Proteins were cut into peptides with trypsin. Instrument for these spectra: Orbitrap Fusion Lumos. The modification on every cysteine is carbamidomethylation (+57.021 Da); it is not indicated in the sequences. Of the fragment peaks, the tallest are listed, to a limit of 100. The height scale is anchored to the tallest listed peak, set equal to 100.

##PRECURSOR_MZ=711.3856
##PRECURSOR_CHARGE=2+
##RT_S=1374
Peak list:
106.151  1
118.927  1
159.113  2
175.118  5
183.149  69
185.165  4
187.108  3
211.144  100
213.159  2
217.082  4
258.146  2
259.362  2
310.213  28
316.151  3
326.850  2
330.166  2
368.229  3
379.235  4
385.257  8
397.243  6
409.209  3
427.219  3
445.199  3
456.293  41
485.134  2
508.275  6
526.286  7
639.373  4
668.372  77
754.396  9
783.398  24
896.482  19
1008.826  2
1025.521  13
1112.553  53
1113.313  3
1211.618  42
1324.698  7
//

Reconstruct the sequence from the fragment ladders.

Charge 2+ and m/z 711.3856 put the neutral mass of the precursor at 1420.757 Da.

From a start of water plus a proton (19.018), the y ions read from the C-terminal end:
y1 175.118: +156.100 = R
y3 385.257: +210.139 = possibly L/I + P (order not shown)
y4 456.293: +71.036 = A
y6 668.372: +212.079 = possibly D + P (order not shown)
y7 783.398: +115.026 = D
y8 896.482: +113.084 = L/I
y9 1025.521: +129.039 = E
y10 1112.553: +87.032 = S
y11 1211.618: +99.065 = V
y12 1324.698: +113.080 = L/I
MH+ minus the last y ion: 97.07 = P

Beginning at a proton (1.007), read the b ions from the N-terminus:
b2 211.144: +210.137 = possibly L/I + P (order not shown)
b3 310.213: +99.069 = V
b4 397.243: +87.030 = S
b5 526.286: +129.043 = E
b6 639.373: +113.087 = L/I
b7 754.396: +115.023 = D

What the steps support is PLVSELD(212.079 Da)A(210.139 Da)R; they leave the rest open. L is written for L/I.

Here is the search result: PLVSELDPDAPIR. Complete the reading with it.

212.079 = PD (calculated 212.080)
210.139 = PI (calculated 210.137)
The peptide's calculated mass is 1420.756 Da.

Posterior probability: 99%
Peaks accounted for: 159.113: internal VS-CO | 175.118: y1 | 183.149: a2 | 185.165: internal LV-CO | 187.108: internal VS | 211.144: b2 | 213.159: internal LV | 217.082: internal SE | 310.213: b3 | 316.151: internal VSE | 330.166: internal SEL | 368.229: y3-NH3 | 379.235: b4-H2O | 385.257: y3 | 397.243: b4 | 456.293: y4 | 508.275: b5-H2O | 526.286: b5 | 639.373: b6 | 668.372: y6 | 754.396: b7 | 783.398: y7 | 896.482: y8 | 1025.521: y9 | 1112.553: y10 | 1211.618: y11 | 1324.698: y12